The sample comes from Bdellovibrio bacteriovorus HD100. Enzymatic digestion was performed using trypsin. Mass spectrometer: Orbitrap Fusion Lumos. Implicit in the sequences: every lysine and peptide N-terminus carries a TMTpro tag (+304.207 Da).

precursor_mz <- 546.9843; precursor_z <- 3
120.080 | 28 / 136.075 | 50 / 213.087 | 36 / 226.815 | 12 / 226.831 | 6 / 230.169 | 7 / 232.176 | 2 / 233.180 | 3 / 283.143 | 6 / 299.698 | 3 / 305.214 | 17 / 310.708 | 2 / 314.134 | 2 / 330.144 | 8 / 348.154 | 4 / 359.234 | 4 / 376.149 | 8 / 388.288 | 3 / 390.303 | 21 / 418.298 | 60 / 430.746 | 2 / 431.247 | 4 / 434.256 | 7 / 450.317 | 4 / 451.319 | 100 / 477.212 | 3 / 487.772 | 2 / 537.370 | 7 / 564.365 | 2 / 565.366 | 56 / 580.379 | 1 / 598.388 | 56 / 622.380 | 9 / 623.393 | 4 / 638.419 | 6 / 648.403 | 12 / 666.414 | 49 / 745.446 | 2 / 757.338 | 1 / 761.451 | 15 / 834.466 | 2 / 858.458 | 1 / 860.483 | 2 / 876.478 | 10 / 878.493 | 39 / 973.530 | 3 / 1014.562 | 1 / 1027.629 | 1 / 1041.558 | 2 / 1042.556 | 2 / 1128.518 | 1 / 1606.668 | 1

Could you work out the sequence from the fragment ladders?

Neutral mass 1637.931 Da (precursor m/z 546.9843, 3+).

y fragments, read from the C-terminus, starting with one water and one proton (19.018):
y1 451.319: +432.301 = K(+304.21)
y2 598.388: +147.069 = F
y3 761.451: +163.063 = Y
y4 876.478: +115.027 = D
y5 973.530: +97.052 = P
From the end of the y ladder to the whole peptide (MH+): 665.41 = a gap that this step does not resolve

The b series goes from the N-terminus, and its starting value is a proton (1.007):
b1 418.298: +417.291 = L/I with the terminal +304.21
b2 565.366: +147.068 = F
b3 666.414: +101.048 = T
b5 878.493: +212.079 = a gap (could be D + P, in either order)
b6 1041.558: +163.065 = Y
From the last b ion to the whole peptide (MH+, less water): 579.37 = a gap (could be F + K(+304.21), in either order)

Matched peptide: IFTPDYFK. Calculated mass: 1637.931 Da. The mass differences alone cannot distinguish L from I.

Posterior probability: 99%
Fragment assignments: y1 at 451.32, y2 at 598.39, y2^2 at 299.70, y3 at 761.45, y4 at 876.48, y5 at 973.53, b1 at 418.30, b2 at 565.37, b3 at 666.41, b5 at 878.49, b6 at 1041.56, y2-H2O at 580.38, b3-H2O at 648.40, b5-H2O at 860.48, a1 at 390.30, a2 at 537.37, a3 at 638.42, int(PD) at 213.09, int(TPD) at 314.13, int(PDY) at 376.15, Imm-F at 120.08, Imm-Y at 136.08, intact tag at 305.21, b6 isotope at 1042.56